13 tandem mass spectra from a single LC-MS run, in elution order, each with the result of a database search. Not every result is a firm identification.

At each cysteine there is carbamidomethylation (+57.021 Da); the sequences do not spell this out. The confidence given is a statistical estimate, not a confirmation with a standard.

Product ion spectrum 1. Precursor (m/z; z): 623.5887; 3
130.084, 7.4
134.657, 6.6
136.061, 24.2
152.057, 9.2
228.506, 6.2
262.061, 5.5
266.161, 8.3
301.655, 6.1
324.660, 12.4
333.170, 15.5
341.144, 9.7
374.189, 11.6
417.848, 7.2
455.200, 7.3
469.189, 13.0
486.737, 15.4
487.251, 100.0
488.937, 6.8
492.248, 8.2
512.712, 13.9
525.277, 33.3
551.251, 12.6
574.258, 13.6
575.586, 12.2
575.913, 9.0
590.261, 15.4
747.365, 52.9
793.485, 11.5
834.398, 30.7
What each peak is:
487.251,y4
747.365,y6
374.189,y6 2+
834.398,y7
266.161,b2
130.084,y1-NH3
551.251,b5-H3PO4
324.660,b6-H3PO4 2+
469.189,b8-H3PO4 2+
512.712,b9-H3PO4 2+
341.144,int(PNE)
First choice: HKSES(+79.97)PCESPYPNEK, 0.75 / HKS(+79.97)ESPCESPYPNEK, 0.15
Positional isomers that this scan does not fully resolve.
Organism: Homo sapiens

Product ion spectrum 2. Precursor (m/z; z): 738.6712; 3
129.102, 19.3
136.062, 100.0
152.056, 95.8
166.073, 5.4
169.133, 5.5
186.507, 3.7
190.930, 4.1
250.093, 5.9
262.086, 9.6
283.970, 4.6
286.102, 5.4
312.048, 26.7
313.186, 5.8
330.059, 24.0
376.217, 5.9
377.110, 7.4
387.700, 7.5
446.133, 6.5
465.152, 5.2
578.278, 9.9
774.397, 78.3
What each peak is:
376.217,y3
578.278,y5
774.397,y7
387.700,y7 2+
262.086,b2
377.110,b3
129.102,y1-H2O
446.133,b4-H2O
313.186,int(PSK)
First choice: TCDSITPSKSS(+79.97)PVPVSDTQK, 0.40 / TCDSIT(+79.97)PSKSSPVPVSDTQK, 0.20 / TCDSITPSKS(+79.97)SPVPVSDTQK, 0.10 / TCDS(+79.97)ITPSKSSPVPVSDTQK, 0.10
Positional isomers that this scan does not fully resolve.

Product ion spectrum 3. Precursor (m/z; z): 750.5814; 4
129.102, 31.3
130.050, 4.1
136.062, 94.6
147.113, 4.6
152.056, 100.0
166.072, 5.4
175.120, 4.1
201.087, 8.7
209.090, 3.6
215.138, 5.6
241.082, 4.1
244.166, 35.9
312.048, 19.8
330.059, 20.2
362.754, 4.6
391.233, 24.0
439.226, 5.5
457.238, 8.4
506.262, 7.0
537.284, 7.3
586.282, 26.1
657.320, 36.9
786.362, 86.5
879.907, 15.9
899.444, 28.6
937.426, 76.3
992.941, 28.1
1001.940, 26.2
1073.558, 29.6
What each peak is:
147.113,y1
244.166,y2
391.233,y3
506.262,y4
439.226,y7 2+
1073.558,y9
537.284,y9 2+
457.238,b5
586.282,b6
657.320,b7
786.362,b8
899.444,b9
129.102,y1-H2O
879.907,y15-H3PO4 2+
937.426,y16-H3PO4 2+
1001.940,y17-H3PO4 2+
201.087,int(AE)
First choice: KGAAEEAELEDS(+79.97)DDEEKPVKQDDFPK, 0.99
Elemental formula: C123H192N31O54P | Theoretical neutral mass: 2998.2969 Da | Error: -0.1 ppm | Intensity explained: 61% | Bond coverage: 11 of 25 | Organism: Homo sapiens | Stretches of unproven order: K1-E5, E10-K17, P18-V19, K20-D22

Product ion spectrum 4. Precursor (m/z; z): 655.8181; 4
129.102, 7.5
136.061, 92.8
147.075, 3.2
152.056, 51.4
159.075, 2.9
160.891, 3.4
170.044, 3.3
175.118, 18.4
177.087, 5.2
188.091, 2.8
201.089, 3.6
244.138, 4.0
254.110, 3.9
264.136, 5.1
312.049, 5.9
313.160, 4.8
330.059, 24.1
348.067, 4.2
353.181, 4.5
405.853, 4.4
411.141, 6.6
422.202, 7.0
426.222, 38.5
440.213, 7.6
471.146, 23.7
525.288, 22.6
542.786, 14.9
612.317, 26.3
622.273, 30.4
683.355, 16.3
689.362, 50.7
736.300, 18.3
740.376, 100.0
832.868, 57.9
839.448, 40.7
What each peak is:
175.118,y1
426.222,y4
525.288,y5
612.317,y6
683.355,y7
740.376,y8
839.448,y9
689.362,y15 2+
244.138,b2
411.141,b3
736.300,b6
622.273,b10 2+
313.160,b3-H3PO4
832.868,b15-H2O 2+
159.075,int(SA)
353.181,int(PPSA)
440.213,int(PPSAS)
First choice: SRS(+79.97)PLDKDTYPPSASVVGASVGGHR, 0.85
Elemental formula: C108H175N34O40P | Theoretical neutral mass: 2619.2442 Da | Error: -0.4 ppm | Intensity explained: 63% | Bond coverage: 11 of 24 | Organism: Homo sapiens | Stretches of unproven order: S1-R2, P4-D6, K7-Y10, P11-V16, G22-H24

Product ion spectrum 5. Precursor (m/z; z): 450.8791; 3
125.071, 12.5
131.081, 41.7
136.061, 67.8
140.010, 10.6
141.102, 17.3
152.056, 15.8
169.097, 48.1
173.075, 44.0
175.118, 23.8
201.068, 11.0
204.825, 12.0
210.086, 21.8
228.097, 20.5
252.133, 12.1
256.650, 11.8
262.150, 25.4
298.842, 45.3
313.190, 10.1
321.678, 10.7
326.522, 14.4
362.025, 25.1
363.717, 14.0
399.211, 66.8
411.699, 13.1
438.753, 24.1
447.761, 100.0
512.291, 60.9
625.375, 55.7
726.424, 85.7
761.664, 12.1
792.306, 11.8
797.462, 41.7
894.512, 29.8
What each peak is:
175.118,y1
262.150,y2
399.211,y3
512.291,y4
256.650,y4 2+
625.375,y5
313.190,y5 2+
726.424,y6
363.717,y6 2+
797.462,y7
894.512,y8
447.761,y8 2+
438.753,y8-H2O 2+
228.097,b3-H3PO4
141.102,int(PA-CO)
169.097,int(PA)
First choice: AS(+79.97)SMPATLLHSR, 0.55 / ASS(+79.97)MPATLLHSR, 0.40
Positional isomers that this scan does not fully resolve.
Organism: Homo sapiens

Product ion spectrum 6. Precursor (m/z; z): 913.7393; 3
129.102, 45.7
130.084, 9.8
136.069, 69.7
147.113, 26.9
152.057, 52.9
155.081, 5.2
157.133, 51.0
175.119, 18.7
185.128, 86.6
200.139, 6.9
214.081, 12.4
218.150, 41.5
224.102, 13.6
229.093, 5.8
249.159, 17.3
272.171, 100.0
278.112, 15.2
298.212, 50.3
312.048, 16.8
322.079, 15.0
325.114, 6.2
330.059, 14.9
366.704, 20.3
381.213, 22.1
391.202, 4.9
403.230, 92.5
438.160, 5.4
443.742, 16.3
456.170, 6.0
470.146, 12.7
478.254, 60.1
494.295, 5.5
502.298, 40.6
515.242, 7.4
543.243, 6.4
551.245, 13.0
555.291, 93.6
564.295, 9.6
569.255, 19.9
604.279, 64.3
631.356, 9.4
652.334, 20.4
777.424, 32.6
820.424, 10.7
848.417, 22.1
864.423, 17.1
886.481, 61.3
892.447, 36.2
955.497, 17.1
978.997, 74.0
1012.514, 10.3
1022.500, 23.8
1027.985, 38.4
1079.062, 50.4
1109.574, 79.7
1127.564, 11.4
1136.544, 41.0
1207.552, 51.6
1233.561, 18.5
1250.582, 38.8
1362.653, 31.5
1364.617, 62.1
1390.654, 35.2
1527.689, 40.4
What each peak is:
147.113,y1
218.150,y2
381.213,y3
494.295,y4
366.704,y6 2+
886.481,y8
443.742,y8 2+
1207.552,y11
604.279,y11 2+
1027.985,y19 2+
129.102,y1-H2O
130.084,y1-NH3
200.139,y2-H2O
955.497,y9-H3PO4
478.254,y9-H3PO4 2+
1012.514,y10-H3PO4
1109.574,y11-H3PO4
555.291,y11-H3PO4 2+
1390.654,y13-NH3
978.997,y19-H3PO4 2+
1079.062,y21-H3PO4 2+
322.079,int(PGS(+79.97))
First choice: TS(+79.97)SESIYSRPGSSIPGS(+79.97)PGHTIYAK, 0.55 / TSS(+79.97)ESIYSRPGSSIPGS(+79.97)PGHTIYAK, 0.15 / T(+79.97)SSESIYSRPGSSIPGS(+79.97)PGHTIYAK, 0.15
Positional isomers that this scan does not fully resolve.
Organism: Homo sapiens

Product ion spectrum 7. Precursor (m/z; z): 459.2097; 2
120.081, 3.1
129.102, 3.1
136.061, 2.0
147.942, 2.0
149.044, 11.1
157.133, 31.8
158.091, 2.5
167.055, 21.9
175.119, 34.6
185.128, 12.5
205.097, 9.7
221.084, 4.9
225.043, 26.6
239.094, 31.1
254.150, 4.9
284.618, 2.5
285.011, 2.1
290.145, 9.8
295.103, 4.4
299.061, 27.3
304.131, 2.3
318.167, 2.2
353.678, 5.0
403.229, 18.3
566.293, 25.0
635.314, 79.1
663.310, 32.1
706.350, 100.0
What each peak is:
175.119,y1
290.145,y2
403.229,y3
566.293,y4
185.128,b2
158.091,y1-NH3
635.314,y5-H3PO4
706.350,y6-H3PO4
353.678,y6-H3PO4 2+
254.150,b3-H3PO4
157.133,a2
First choice: LAS(+79.97)YLDR, 0.99
Elemental formula: C37H61N10O15P | Theoretical neutral mass: 916.4055 Da | Error: -0.8 ppm | Intensity explained: 63% | Bond coverage: 5 of 6 | Organism: Homo sapiens | Stretches of unproven order: L1-A2

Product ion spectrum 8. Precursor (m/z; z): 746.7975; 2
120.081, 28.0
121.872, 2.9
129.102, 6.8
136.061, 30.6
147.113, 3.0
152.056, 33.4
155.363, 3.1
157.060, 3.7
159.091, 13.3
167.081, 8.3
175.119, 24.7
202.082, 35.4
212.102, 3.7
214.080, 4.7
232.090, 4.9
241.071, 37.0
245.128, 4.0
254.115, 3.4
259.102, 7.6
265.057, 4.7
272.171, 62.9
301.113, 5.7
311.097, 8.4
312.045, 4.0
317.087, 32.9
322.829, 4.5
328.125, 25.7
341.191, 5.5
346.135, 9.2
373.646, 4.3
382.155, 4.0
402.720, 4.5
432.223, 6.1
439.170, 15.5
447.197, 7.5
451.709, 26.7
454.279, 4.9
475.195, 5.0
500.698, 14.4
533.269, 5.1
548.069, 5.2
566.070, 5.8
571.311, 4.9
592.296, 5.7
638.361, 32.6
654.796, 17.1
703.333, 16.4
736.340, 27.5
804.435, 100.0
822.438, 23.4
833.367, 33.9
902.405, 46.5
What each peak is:
175.119,y1
272.171,y2
439.170,y3
736.340,y6
500.698,y8 2+
202.082,b2
259.102,b3
346.135,b4
341.191,y3-H3PO4
454.279,y4-H3PO4
638.361,y6-H3PO4
902.405,y8-H3PO4
451.709,y8-H3PO4 2+
328.125,b4-H2O
475.195,b5-H2O
214.080,int(SGS-H2O)
232.090,int(SGS)
245.128,int(FP)
265.057,int(PS(+79.97))
120.081,Imm-F
First choice: NSGSFPS(+79.97)PSIS(+79.97)PR, 0.99
Elemental formula: C57H91N17O26P2 | Theoretical neutral mass: 1491.5796 Da | Error: +0.5 ppm | Intensity explained: 47% | Bond coverage: 8 of 12 | Organism: Homo sapiens | Stretches of unproven order: N1-S2, P6-S7, P8-I10

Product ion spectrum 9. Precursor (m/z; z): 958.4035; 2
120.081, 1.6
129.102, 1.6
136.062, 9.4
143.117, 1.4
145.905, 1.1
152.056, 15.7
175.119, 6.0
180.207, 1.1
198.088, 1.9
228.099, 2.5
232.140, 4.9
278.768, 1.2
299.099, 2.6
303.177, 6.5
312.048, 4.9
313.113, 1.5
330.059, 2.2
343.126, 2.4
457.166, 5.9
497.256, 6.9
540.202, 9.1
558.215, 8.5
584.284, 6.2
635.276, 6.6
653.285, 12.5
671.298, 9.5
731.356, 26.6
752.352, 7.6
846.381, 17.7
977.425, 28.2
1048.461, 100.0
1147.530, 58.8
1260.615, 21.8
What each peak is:
175.119,y1
232.140,y2
303.177,y3
497.256,y5
584.284,y6
731.356,y7
846.381,y8
977.425,y9
1048.461,y10
1147.530,y11
1260.615,y12
228.099,b3-H3PO4
343.126,b4-H3PO4
457.166,b5-H3PO4
558.215,b6-H3PO4
671.298,b7-H3PO4
120.081,Imm-F
First choice: SAS(+79.97)DNTLVAMDFSGHAGR, 0.65 / S(+79.97)ASDNTLVAMDFSGHAGR, 0.30
Positional isomers that this scan does not fully resolve.
Organism: Homo sapiens

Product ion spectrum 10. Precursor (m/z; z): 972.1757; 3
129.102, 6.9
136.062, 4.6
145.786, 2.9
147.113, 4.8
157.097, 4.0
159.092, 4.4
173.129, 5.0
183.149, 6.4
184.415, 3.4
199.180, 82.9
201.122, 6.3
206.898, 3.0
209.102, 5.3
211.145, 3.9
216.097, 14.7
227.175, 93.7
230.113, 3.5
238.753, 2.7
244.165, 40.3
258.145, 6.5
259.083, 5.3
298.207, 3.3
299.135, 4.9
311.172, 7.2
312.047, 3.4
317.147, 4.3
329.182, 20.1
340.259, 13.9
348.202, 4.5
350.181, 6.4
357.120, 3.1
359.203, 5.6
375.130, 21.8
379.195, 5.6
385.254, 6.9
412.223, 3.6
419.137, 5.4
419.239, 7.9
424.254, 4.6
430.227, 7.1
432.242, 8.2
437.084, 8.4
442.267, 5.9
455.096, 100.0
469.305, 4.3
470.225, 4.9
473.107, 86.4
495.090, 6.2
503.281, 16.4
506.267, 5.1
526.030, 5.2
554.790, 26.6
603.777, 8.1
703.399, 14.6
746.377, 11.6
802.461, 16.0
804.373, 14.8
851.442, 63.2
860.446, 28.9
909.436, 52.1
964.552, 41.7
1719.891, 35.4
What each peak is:
147.113,y1
244.165,y2
432.242,y4
503.281,y5
703.399,y7
802.461,y8
804.373,y15 2+
909.436,y17 2+
227.175,b2
340.259,b3
129.102,y1-H2O
1719.891,y17-H3PO4
860.446,y17-H3PO4 2+
199.180,a2
157.097,int(GV)
173.129,int(LS-CO)
183.149,int(IP-CO)
201.122,int(LS)
209.102,int(HA)
211.145,int(IP)
216.097,int(SQ)
230.113,int(QT)
258.145,int(TGV)
299.135,int(SQT-H2O)
311.172,int(LSQ-H2O)
317.147,int(SQT)
329.182,int(LSQ)
348.202,int(PLH)
419.239,int(PLHA)
430.227,int(LSQT)
442.267,int(LLSQ)
First choice: ILLSQTTGVAIPLHASS(+79.97)LDDVSLASTPK, 0.55 / ILLSQTTGVAIPLHAS(+79.97)SLDDVSLASTPK, 0.35
Positional isomers that this scan does not fully resolve.
Organism: Homo sapiens

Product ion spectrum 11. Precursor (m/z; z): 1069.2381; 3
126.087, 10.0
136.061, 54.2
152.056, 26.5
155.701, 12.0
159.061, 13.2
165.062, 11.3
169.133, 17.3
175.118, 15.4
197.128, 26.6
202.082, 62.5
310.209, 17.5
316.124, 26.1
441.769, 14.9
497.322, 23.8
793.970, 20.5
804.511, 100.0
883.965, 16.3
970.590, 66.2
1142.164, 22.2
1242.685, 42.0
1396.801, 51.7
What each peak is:
175.118,y1
497.322,y4
804.511,y7
202.082,b2
316.124,b3
970.590,y9-H3PO4
1142.164,y22-H3PO4 2+
1396.801,y27-H3PO4 2+
169.133,int(PV-CO)
197.128,int(PV)
First choice: NSNPVIAELSQAINSGTLLSKPS(+79.97)PPLPPKR, 0.60

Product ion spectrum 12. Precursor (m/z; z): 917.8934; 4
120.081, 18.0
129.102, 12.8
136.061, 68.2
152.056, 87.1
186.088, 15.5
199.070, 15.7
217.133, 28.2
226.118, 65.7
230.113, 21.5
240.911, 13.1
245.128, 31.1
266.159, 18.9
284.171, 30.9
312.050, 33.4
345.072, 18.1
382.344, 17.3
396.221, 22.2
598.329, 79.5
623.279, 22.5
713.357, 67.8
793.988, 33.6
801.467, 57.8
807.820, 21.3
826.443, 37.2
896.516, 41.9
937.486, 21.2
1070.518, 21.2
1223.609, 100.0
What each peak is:
284.171,y2
598.329,y5
713.357,y6
826.443,y7
1070.518,y9
129.102,y1-H2O
266.159,y2-H2O
807.820,y14-NH3 2+
396.221,b5-H3PO4
120.081,Imm-F
First choice: LGGS(+79.97)VLGQIPFLQNCEDEDSDEDDELDSVQHK, 0.45 / LGGSVLGQIPFLQNCEDEDS(+79.97)DEDDELDSVQHK, 0.15
Positional isomers that this scan does not fully resolve.

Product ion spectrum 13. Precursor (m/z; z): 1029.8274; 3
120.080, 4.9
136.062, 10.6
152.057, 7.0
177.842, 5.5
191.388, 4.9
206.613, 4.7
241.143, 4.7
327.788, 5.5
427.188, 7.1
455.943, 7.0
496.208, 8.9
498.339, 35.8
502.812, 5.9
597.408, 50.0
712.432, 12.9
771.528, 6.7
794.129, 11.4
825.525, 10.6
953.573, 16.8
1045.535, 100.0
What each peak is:
498.339,y4
597.408,y5
712.432,y6
825.525,y7
953.573,y8
1045.535,y19 2+
First choice: VSSSS(+79.97)ELDLPSGDHCEAGLLQLDVPLLR, 0.15 / VS(+79.97)SSSELDLPSGDHCEAGLLQLDVPLLR, 0.15 / VSSS(+79.97)SELDLPSGDHCEAGLLQLDVPLLR, 0.15 / VSS(+79.97)SSELDLPSGDHCEAGLLQLDVPLLR, 0.15
Positional isomers that this scan does not fully resolve.

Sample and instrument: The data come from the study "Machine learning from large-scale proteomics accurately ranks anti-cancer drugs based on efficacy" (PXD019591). The material is from Homo sapiens. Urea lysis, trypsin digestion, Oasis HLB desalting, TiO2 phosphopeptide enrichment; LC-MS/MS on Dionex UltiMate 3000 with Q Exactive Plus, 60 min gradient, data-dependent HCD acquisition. Recorded for this sample: material: cancer cell line. The peptides result from digestion with trypsin. Tandem mass spectra were obtained on Q Exactive Plus.